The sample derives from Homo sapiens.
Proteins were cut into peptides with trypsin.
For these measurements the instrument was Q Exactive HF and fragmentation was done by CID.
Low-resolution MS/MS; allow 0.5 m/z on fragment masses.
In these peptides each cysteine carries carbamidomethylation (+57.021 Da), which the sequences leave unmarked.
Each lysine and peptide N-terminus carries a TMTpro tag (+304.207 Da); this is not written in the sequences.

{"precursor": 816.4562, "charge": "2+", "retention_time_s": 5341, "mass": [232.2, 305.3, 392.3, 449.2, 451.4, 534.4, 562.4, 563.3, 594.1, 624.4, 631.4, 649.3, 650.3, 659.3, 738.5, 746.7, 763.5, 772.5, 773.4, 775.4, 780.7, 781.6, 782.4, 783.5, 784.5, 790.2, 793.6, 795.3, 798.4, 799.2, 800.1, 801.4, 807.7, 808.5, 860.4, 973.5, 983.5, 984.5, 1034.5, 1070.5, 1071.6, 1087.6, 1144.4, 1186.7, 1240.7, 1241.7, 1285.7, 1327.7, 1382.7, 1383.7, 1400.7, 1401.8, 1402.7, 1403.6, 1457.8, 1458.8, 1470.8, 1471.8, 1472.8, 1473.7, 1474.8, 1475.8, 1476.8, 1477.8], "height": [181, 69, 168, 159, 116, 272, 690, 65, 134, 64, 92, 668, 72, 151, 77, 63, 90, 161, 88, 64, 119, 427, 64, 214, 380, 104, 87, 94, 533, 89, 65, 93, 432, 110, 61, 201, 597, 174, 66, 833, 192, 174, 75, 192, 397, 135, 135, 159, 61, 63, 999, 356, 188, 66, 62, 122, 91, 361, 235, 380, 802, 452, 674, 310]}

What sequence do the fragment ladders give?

With m/z 816.4562 and charge 2+, the precursor has a neutral mass of 1630.898 Da.

y ions: C-terminus first, starting mass water plus a proton (19.018):
y2 232.2: +213.2 = maybe G + R, or N + V; order not shown
y ion 659.3: +427.1 = an open gap
y ion 772.5: +113.2 = L/I
y ion 983.5: +211.0 = maybe N + P; order not shown
y ion 1070.5: +87.0 = S
y ion 1240.7: +170.2 = maybe A + V, or G + L/I; order not shown
Spacing between the final y ion and MH+: 391.2 = S with the terminal +304.21

Reading from the N-terminal end, the b series starts at a proton (1.007):
b1 392.3: +391.3 = S with the terminal +304.21
b2 449.2: +56.9 = G
b3 562.4: +113.2 = L/I
b4 649.3: +86.9 = S
b6 860.4: +211.1 = maybe N + P; order not shown
b7 973.5: +113.1 = L/I
b8 1087.6: +114.1 = N
b9 1186.7: +99.1 = V
b10 1285.7: +99.0 = V
b11 1400.7: +115.0 = D
b12 1457.8: +57.1 = G
Remaining mass between the last b ion and MH+ - H2O: 156.1 = R

These singly charged ions give only part of the sequence: SGLS[211.1]LNVVDGR. L = Leu or Ile.

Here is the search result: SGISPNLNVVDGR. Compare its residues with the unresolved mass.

PN weighs 211.096, for the gap of 211.1.
The whole peptide comes to 1630.896 Da, against 1630.898 measured.

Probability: 0.99
Interpreted peaks: 232.2 [y2], 392.3 [b1], 449.2 [b2], 534.4 [a3], 562.4 [b3], 563.3 [b3 M+1], 631.4 [b4-H2O], 649.3 [b4], 650.3 [b4 M+1], 659.3 [y6], 772.5 [y7], 773.4 [y7 M+1], 807.7 [precursor-H2O++], 860.4 [b6], 973.5 [b7], 983.5 [y9], 984.5 [y9 M+1], 1070.5 [y10], 1071.6 [y10 M+1], 1087.6 [b8], 1186.7 [b9], 1240.7 [y12], 1241.7 [y12 M+1], 1285.7 [b10], 1382.7 [b11-H2O], 1383.7 [b11-NH3], 1400.7 [b11], 1401.8 [b11 M+1], 1457.8 [b12]